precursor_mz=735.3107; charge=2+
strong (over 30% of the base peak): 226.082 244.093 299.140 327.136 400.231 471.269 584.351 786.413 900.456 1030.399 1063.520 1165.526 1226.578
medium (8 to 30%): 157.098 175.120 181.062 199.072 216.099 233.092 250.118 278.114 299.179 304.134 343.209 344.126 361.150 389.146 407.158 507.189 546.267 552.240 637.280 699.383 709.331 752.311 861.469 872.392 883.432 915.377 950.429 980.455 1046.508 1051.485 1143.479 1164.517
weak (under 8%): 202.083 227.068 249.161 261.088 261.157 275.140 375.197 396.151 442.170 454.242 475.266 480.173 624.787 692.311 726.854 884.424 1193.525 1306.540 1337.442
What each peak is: y6 at 637.280, y7 at 752.311, y8 at 915.377, y9 at 1030.399, y10 at 1143.479, y11 at 1306.540, b2 at 327.136, y9-17(2+) at 507.189, a2 at 299.140
Putative peptide: YYIDYDNSSSDK
Assignment confidence: 99%
Share of listed intensity explained: 19%
Cleavages seen: 6 of 11
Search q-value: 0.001
Residues the ladder does not order: N7-K12

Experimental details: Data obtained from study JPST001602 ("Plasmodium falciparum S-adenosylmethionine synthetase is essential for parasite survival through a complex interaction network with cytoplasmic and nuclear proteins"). Sample conditions: organism: Plasmodium falciparum; strain: NF54; extract: streptavidin pull-down of biotinylated proteins; method: nanoLC-MS/MS Orbitrap Exploris 480 DDA positive mode. Proteins were cut into peptides with trypsin. Note that fragmentation was by HCD.